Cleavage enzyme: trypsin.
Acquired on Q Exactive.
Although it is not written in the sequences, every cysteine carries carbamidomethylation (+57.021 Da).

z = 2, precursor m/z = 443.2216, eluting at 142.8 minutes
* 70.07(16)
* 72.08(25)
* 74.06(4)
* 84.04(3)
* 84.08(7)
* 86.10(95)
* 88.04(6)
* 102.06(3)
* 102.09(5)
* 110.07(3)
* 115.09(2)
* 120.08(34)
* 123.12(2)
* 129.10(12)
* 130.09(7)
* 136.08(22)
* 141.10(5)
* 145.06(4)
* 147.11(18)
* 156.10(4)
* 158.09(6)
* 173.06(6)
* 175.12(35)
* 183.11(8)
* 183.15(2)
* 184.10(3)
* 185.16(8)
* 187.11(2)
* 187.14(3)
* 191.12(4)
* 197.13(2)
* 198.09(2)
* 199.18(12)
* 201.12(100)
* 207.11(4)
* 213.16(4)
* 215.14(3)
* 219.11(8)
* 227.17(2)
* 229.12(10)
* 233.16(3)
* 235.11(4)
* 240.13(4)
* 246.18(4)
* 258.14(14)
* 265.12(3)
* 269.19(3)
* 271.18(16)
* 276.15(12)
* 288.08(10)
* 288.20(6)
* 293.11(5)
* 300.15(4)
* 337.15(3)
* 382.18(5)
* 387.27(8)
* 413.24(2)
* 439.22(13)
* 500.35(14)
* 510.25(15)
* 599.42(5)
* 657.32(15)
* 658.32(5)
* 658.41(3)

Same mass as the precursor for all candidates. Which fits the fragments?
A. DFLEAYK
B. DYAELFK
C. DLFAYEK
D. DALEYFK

C, sequence DLFAYEK. Matching b and y ions: 2 for A, 1 for B, 6 for C and 2 for D.

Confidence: confident
Peak labels: 84.04 Imm-E-H2O; 84.08 Imm-K-NH3; 86.10 Imm-L/I; 88.04 a1+; 102.06 Imm-E; 120.08 Imm-F; 129.10 y1-H2O+; 130.09 y1-NH3+; 136.08 Imm-Y; 147.11 y1+; 191.12 internal-FA-CO; 201.12 a2+; 207.11 internal-AY-CO; 219.11 internal-FA; 229.12 b2+; 235.11 internal-AY; 258.14 y2-H2O+; 265.12 internal-YE-CO; 276.15 y2+; 293.11 internal-YE; 382.18 internal-FAY; 439.22 y3+; 510.25 y4+; 657.32 y5+
Further peaks fit a co-eluting peptide: DGDVLVLR/2 at m/z 443.75, with 173.06 b2+; 175.12 y1+; 288.08 b3+; 288.20 y2+; 387.27 y3+; 500.35 y4+; 599.42 y5+